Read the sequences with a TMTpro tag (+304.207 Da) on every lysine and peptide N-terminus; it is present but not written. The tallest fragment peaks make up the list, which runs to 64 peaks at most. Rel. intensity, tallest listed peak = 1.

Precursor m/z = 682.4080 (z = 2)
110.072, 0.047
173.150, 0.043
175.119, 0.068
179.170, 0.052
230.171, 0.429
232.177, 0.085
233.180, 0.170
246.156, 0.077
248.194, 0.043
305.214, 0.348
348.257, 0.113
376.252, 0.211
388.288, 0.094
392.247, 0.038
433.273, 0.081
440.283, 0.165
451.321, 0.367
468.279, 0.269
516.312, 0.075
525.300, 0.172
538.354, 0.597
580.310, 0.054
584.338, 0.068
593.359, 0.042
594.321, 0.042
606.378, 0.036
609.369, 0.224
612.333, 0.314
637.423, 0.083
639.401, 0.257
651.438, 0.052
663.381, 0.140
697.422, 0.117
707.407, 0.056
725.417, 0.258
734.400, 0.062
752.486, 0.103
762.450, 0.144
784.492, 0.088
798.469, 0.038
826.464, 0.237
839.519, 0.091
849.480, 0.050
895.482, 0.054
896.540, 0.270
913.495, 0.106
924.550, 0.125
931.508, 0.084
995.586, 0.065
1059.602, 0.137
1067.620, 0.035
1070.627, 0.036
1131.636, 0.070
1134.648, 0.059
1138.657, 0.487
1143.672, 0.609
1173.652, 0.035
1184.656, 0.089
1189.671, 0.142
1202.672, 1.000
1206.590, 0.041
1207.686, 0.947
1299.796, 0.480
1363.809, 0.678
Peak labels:
451.321  y1 +K
538.354  y2 +S
639.401  y3 +T
752.486  y4 +L
839.519  y5 +S
896.540  y6 +G
468.279  b1 +Y
525.300  b2 +G
612.333  b3 +S
725.417  b4 +L
826.464  b5 +T
913.495  b6 +S
594.321  b3-H2O
707.407  b4-H2O
895.482  b6-H2O
440.283  a1
584.338  a3
697.422  a4
798.469  a5
1363.809  parent
305.214  whole tag
Best candidate: YGSLTSK
Assignment confidence: 99%
Modified residues: only the fixed ones | Molecular formula: C49[13C]14H104N10[15N]4O18 | Monoisotopic mass: 1362.8004 Da | Organism: Homo sapiens | Measured neutral mass: 1362.801 Da

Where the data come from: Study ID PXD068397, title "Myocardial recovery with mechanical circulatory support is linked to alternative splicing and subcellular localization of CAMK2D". Source organism: Homo sapiens. Cleavage enzyme: trypsin. Measurements were performed with Q Exactive HF-X as the instrument. Fragments with a clear isotope pattern were recalculated as singly charged ions.